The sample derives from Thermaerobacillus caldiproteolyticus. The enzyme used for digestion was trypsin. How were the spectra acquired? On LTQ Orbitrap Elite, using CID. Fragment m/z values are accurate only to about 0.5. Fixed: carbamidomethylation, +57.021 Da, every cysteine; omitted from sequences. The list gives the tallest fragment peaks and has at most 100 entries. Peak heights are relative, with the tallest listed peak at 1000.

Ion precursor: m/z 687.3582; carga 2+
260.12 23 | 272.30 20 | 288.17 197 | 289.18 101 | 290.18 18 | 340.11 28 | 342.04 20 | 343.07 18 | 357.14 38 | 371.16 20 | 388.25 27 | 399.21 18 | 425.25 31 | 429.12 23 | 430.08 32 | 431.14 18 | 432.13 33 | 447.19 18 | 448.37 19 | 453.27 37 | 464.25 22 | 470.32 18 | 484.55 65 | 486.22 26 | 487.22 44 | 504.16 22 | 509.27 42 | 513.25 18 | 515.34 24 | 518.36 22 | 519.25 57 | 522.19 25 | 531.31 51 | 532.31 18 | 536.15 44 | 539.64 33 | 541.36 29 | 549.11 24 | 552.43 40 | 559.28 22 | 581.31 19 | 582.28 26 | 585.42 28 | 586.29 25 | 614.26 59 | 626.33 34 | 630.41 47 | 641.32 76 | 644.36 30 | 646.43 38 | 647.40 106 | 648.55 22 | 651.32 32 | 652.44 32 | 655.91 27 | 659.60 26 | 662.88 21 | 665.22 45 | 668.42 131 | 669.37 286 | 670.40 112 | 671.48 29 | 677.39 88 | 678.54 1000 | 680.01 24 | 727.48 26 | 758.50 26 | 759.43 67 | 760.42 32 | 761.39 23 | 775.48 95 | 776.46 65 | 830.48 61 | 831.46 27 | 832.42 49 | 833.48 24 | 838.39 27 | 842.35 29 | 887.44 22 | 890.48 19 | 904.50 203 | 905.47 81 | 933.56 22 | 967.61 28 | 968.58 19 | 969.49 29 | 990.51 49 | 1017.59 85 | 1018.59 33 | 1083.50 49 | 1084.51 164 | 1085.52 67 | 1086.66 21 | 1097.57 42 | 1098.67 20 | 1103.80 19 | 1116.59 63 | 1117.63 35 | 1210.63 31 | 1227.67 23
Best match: QEVIEQQMQIK (confidence 99%)
Modified residues: none
Molecular formula: C58H100N16O20S
Error: -0.1 ppm
Intensity explained: 41%
Backbone bonds with an ion: 7 of 10
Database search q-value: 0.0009
Protein's organism: Thermaerobacillus caldiproteolyticus
Order not fixed by the main ion series: Q1-E2, Q9-K11
Fragment ions: y3 388.25, y4 519.25, y5 647.40, y6 775.48, y7 904.50, y8 1017.59, y9 1116.59, b3 357.14, b4 470.32, b6 727.48, y5-NH3 630.41, y7-NH3 887.44, b3-NH3 340.11, b4-NH3 453.27, b5-H2O 581.31, b5-NH3 582.28, b7-NH3 838.39, b8-NH3 969.49, b9-NH3 1097.57, b10-NH3 1210.63, precursor-H2O^2 678.54, y5+i 648.55, y7+i 905.47, y8+i 1018.59, y9+i 1117.63